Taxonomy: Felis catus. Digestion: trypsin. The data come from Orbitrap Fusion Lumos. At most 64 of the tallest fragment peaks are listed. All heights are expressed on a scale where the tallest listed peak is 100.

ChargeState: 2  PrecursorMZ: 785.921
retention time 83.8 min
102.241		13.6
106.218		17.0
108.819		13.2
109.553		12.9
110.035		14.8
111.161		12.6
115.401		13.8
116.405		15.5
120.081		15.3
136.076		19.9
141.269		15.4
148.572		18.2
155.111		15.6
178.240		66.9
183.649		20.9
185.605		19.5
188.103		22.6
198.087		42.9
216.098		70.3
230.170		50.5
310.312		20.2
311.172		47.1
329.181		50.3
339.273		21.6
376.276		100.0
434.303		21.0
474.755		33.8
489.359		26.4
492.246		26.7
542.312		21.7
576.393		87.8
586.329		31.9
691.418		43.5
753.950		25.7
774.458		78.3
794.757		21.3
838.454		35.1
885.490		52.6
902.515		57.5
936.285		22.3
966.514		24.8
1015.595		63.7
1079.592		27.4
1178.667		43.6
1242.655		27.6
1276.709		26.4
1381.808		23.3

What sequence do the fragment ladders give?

The neutral mass of the precursor (m/z 785.921, 2+) is 1569.827 Da.

In the y series, reading runs from the C-terminus and begins at water plus a proton (19.018):
y1 376.276: +357.258 = K(+229.16)
y2 489.359: +113.083 = L/I
y3 576.393: +87.034 = S
y4 691.418: +115.025 = D
y5 838.454: +147.036 = M(+15.99)
y6 966.514: +128.060 = Q
y7 1079.592: +113.078 = L/I
y8 1242.655: +163.063 = Y
Gap between the last y ion and the whole peptide (MH+): 328.18 = a gap, left open

b ions in order from the N-terminus, measured from a proton (1.007):
b2 216.098: +215.091 = a gap consistent with N + T, or Q + S
b3 329.181: +113.083 = L/I
b4 492.246: +163.065 = Y

Partial sequence: [215.091]LYLQM[Oxidation]DSLK[TMT6plex]. Each L may be isoleucine.

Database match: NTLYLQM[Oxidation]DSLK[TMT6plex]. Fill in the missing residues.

NT accounts for the 215.091 gap (calc. 215.091).
The whole peptide comes to 1569.828 Da, against 1569.827 measured.

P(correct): 0.99
Annotation: 376.276: y1, 576.393: y3, 774.458: y5-CH4SO, 216.098: b2, 1015.595: y7-CH4SO, 902.515: y6-CH4SO, 230.170: tag ion, 329.181: b3, 311.172: b3-H2O, 1178.667: y8-CH4SO, 691.418: y4, 198.087: b2-H2O, 838.454: y5, 474.755: y6-H2O 2+, 1242.655: y8, 1079.592: y7, 492.246: b4, 489.359: y2, 966.514: y6, 188.103: a2, 136.076: Imm-Y